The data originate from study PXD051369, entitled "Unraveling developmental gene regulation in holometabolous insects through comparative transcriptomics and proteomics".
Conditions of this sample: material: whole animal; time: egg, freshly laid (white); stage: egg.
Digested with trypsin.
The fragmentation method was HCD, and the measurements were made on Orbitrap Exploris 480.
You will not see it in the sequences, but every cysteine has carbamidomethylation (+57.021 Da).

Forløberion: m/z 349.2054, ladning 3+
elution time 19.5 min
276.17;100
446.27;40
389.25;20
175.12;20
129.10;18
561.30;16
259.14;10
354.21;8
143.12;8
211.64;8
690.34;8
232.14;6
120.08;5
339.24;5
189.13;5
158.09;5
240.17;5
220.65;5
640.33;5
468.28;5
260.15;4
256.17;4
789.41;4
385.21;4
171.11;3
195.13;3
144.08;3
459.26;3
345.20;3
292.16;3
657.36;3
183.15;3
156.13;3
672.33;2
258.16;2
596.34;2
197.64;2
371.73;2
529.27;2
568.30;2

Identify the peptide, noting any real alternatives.
KKVEDGLTR
Conf.: confident

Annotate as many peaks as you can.
276.17 y2, 446.27 y4, 389.25 y3, 175.12 y1, 129.10 b2(2+), 561.30 y5, 259.14 y2-NH3, 143.12 GL-CO internal, 690.34 y6, 339.24 b3-NH3, 158.09 y1-NH3, 240.17 b2-NH3, 640.33 b6-NH3, 468.28 b4-NH3, 789.41 y7, 171.11 GL internal, 195.13 y3(2+), 459.26 y8(2+), 292.16 b5-NH3(2+), 657.36 b6, 672.33 y6-H2O, 258.16 y2-H2O

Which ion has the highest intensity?
The annotation at m/z 276.17 is y2, which stands for the last 2 residues (TR), charge 1+.

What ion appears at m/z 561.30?
m/z 561.30 is due to y5, that is, the last 5 residues (DGLTR), charge 1+.

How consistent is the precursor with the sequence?
Compared with the calculated m/z (349.2049), the error amounts to +1.5 ppm.

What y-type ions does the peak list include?
y1, y2, y3, y4, y5, y6, y7 and y8.